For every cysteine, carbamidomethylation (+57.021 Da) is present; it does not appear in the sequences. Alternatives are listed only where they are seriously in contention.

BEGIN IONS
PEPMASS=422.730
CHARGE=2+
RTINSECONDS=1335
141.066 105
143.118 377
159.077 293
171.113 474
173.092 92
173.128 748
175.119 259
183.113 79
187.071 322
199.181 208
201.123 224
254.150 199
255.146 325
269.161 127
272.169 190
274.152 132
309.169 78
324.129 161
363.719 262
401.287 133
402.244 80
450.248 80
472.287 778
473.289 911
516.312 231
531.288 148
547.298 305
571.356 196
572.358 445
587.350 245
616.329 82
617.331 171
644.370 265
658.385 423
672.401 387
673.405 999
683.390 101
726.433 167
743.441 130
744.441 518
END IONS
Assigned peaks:
175.12 y1 +R
401.29 y3 +LL
516.31 y4 +D
587.35 y5 +A
658.39 y6 +A
187.07 b2 +GE
159.08 a2
Best candidate: GEAADLLR
How sure: 99%
Share of listed intensity explained: 17%
Cleavages seen: 5 of 7
Species: Bos taurus
Residues the ladder does not order: G1-E2
Another precursor seems to contribute: VATVSLPR, 2+, precursor 421.76. Ions: b2 171.11, y2 272.17, y4 472.29, y5 571.36, y6 672.40, y7 743.44

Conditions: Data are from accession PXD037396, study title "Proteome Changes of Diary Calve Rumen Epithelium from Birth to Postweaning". Origin (species): Bos taurus. Recorded for this sample: strain: Holstein; material: rumen epithelium. The protease used was trypsin. MS2 spectra: HCD, acquired on Q Exactive HF.